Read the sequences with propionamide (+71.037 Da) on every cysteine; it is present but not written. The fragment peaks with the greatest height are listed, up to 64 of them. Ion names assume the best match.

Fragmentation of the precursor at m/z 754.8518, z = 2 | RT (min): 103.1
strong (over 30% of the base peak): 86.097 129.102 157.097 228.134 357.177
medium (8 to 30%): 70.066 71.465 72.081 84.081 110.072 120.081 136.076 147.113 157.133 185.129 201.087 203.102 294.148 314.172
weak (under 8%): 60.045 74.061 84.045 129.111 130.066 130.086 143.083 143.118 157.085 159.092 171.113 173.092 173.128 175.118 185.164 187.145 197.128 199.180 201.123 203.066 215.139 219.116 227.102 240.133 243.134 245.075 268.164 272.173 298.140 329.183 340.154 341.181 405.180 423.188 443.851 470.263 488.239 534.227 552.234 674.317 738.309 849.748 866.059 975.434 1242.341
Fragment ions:
m/z 147.113: y1 +K
m/z 294.148: y2 +M[Oxidation]
m/z 423.188: y3 +E
m/z 552.234: y4 +E
m/z 738.309: y5 +W
m/z 157.097: b1 +[Carbamyl]-L
m/z 228.134: b2 +A
m/z 357.177: b3 +E
m/z 470.263: b4 +I
m/z 130.086: y1-NH3
m/z 405.180: y3-H2O
m/z 534.227: y4-H2O
m/z 674.317: y5-CH4SO
m/z 129.102: a1
m/z 329.183: a3
m/z 173.092: internal AE-CO
m/z 173.128: internal IS-CO
m/z 201.087: internal AE
m/z 201.123: internal IS
m/z 203.066: internal SD
m/z 215.139: internal EI-CO
m/z 243.134: internal EI
m/z 314.172: internal AEI
m/z 60.045: imm S
m/z 72.081: imm V
m/z 84.045: imm E-H2O
m/z 84.081: imm K-NH3
m/z 86.097: imm L/I
m/z 159.092: imm W
Hits:
1. [Carbamyl]-LAEISDVWEEM[Oxidation]K - very likely, 90%
PTMs: carbamylation on the N-terminus and oxidation on M11
Elemental formula: C65H101N15O24S
Mass error: +1.7 ppm
Intensity explained: 73%
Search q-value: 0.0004

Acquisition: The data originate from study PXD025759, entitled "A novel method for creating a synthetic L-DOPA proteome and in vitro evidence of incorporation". The sample under study is from Homo sapiens. Sample details: strain: SH-SY5Y; material: cell lysate tryptic digest (pooled, untreated cells); treatment: tyrosinase conversion; dose: tyrosinase:peptide 1:1. The proteins had been digested by trypsin. Instrument = Q Exactive.